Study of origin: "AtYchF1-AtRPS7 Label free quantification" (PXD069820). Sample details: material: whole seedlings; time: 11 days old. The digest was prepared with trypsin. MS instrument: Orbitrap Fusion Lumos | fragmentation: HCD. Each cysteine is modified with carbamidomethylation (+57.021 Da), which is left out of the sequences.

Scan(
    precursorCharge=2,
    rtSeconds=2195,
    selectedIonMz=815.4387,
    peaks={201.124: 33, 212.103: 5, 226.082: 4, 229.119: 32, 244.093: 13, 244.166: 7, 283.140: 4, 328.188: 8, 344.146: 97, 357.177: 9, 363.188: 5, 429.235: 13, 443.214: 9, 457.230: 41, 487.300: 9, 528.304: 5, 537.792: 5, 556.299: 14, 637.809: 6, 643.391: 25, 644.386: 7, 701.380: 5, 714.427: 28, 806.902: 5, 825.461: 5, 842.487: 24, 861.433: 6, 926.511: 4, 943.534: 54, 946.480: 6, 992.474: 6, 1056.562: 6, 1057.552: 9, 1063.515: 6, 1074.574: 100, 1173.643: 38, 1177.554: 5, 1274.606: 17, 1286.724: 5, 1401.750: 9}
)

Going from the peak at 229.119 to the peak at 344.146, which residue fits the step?
Peak-to-peak difference 115.027; matches aspartate (D), residue mass 115.027.

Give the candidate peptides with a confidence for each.
DIDLVMTQAGVSRPK
Posterior probability: 99%

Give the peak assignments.
y2 +PK = 244.166, y4 +SR = 487.300, y6 +GV = 643.391, y7 +A = 714.427, y8 +Q = 842.487, y9 +T = 943.534, y10 +M = 1074.574, y10++ = 537.792, y11 +V = 1173.643, y12 +L = 1286.724, y13 +D = 1401.750, y13++ = 701.380, b2 +DI = 229.119, b3 +D = 344.146, b4 +L = 457.230, b5 +V = 556.299, y8-NH3 = 825.461, y9-NH3 = 926.511, y10-H2O = 1056.562, y10-NH3 = 1057.552, a2 = 201.124, a4 = 429.235, a5 = 528.304, DLV internal = 328.188
Likely interfering peptide: QDLPNAMNAAEITDK (2+, m/z 815.89): b2 = 244.093, b3 = 357.177, y3 = 363.188, y8 = 861.433, y9 = 992.474, y10 = 1063.515, y11 = 1177.554, y12 = 1274.606